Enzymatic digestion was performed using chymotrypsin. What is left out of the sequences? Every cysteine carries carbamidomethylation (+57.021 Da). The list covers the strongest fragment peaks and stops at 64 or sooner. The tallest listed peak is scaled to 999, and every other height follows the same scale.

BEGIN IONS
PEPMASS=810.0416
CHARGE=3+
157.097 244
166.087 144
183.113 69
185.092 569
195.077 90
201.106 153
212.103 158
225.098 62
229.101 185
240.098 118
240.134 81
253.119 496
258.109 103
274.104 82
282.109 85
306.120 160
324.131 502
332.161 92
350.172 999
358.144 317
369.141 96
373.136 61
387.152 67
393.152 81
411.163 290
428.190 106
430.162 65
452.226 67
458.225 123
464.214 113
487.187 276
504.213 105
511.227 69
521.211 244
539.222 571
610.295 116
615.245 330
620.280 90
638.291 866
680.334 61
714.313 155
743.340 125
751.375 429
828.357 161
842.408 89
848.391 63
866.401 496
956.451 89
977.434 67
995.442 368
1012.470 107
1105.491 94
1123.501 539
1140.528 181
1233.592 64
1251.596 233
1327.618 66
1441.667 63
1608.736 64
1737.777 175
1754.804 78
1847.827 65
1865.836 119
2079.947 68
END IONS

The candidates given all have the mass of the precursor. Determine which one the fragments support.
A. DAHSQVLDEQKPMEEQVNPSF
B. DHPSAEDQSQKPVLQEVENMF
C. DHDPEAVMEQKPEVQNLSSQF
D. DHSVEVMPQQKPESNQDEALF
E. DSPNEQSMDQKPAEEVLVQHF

Option A. A count of matched b and y ions gives 16 for A, 2 for B, 2 for C, 1 for D and 1 for E.

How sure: 99%
Marked peaks:
m/z 350.172: y3
m/z 638.291: b6
m/z 539.222: b5
m/z 185.092: int PS
m/z 1123.501: b10
m/z 324.131: b3
m/z 253.119: y2
m/z 866.401: b8
m/z 751.375: b7
m/z 995.442: b9
m/z 615.245: int PMEEQ
m/z 358.144: int PME
m/z 411.163: b4
m/z 487.187: int PMEE
m/z 521.211: b5-H2O
m/z 157.097: int PS-CO
m/z 1251.596: b11
m/z 229.101: int PM
m/z 1737.777: b15
m/z 306.120: b3-H2O
m/z 212.103: int NP
m/z 714.313: int PMEEQV
m/z 201.106: int PM-CO
m/z 166.087: y1
m/z 1865.836: b16
m/z 240.098: int EQ-H2O
m/z 610.295: a6
m/z 464.214: y4
m/z 258.109: int EQ
m/z 369.141: int EEQ-H2O
m/z 1105.491: b10-H2O
m/z 332.161: y3-H2O
m/z 620.280: b6-H2O
m/z 393.152: b4-H2O
m/z 511.227: a5
m/z 452.226: int HSQV
m/z 387.152: int EEQ
m/z 977.434: b9-H2O
m/z 1847.827: b16-H2O
m/z 1608.736: b14
m/z 1233.592: b11-H2O
m/z 848.391: b8-H2O
m/z 225.098: int HS
m/z 373.136: int DEQ